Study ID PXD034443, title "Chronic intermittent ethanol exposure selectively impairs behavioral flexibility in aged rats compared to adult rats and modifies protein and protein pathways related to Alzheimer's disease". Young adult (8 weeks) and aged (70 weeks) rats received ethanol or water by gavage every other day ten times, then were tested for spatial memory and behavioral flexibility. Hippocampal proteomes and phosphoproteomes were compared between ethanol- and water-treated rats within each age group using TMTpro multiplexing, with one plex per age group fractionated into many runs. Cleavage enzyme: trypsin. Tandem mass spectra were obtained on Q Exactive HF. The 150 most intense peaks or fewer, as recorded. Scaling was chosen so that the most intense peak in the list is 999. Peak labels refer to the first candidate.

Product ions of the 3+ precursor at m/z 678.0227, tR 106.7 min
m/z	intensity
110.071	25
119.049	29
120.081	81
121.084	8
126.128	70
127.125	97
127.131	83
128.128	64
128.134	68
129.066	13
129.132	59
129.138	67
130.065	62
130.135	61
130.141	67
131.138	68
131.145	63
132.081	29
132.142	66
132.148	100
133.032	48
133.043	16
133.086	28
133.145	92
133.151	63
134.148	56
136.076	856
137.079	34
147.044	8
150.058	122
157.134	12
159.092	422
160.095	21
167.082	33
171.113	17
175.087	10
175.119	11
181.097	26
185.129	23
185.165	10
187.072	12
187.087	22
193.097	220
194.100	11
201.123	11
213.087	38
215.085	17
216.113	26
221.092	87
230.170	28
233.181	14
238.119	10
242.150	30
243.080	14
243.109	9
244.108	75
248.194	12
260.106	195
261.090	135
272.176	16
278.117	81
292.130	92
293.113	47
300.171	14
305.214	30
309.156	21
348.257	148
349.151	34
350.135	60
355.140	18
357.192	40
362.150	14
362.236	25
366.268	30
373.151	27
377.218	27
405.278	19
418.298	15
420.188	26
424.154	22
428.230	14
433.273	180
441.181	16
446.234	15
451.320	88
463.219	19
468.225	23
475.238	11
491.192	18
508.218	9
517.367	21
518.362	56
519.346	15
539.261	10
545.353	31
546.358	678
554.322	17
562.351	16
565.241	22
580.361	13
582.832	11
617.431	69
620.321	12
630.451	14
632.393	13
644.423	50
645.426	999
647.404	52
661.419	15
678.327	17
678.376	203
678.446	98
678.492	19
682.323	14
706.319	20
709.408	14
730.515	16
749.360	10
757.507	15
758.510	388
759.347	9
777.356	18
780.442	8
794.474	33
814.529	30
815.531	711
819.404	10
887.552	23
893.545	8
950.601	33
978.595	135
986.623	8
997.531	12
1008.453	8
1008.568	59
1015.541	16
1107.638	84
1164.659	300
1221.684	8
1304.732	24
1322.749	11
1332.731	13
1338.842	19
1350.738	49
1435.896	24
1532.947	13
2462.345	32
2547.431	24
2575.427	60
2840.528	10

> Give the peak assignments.
b4 645.43, Imm-Y 136.08, b6 815.53, b3 546.36, Imm-W 159.09, b5 758.51, b9 1164.66, internal GY-CO 193.10, y2-H2O 260.11, b2 433.27, b7 978.60, y2-NH3 261.09, y1 150.06, reporter ion 132.15, reporter ion 127.13, internal YQ 292.13, reporter ion 133.15, internal GY 221.09, b8 1107.64, reporter ion 127.13, y2 278.12, internal GW 244.11, reporter ion 126.13, a4 617.43, reporter ion 128.13, reporter ion 131.14, reporter ion 130.14, reporter ion 129.14, reporter ion 132.14, reporter ion 128.13, reporter ion 133.15, reporter ion 131.15, reporter ion 130.14, internal GYE 350.14, reporter ion 129.13, reporter ion 134.15, a3 518.36, b10 1350.74, internal YE 293.11, internal GWL 357.19, Imm-Y isotope 137.08, internal GYQ 349.15, a7 950.60, cleaved tag 305.21, internal LAG 242.15, internal EGW 373.15, internal GW-CO 216.11, internal AGYQ 420.19, b1 362.24, internal AL 185.13, y3-NH3 424.15, Imm-W isotope 160.10, internal LGYE 463.22, a2 405.28, internal EGW-H2O 355.14, internal LG 171.11, y3 441.18, internal WL-CO 272.18, a5 730.52, y6 682.32, internal WL 300.17, internal GWLA 428.23, internal AG 129.07, b10-H2O 1332.73, internal AL-CO 157.13, internal EG 187.07, internal GY-CO isotope 194.10, a10 1322.75

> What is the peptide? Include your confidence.
(+304.21)-GALVLGYEGWLAGYQM (firm)

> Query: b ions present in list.
b1, b2, b3, b4, b5, b6, b7, b8, b9 and b10.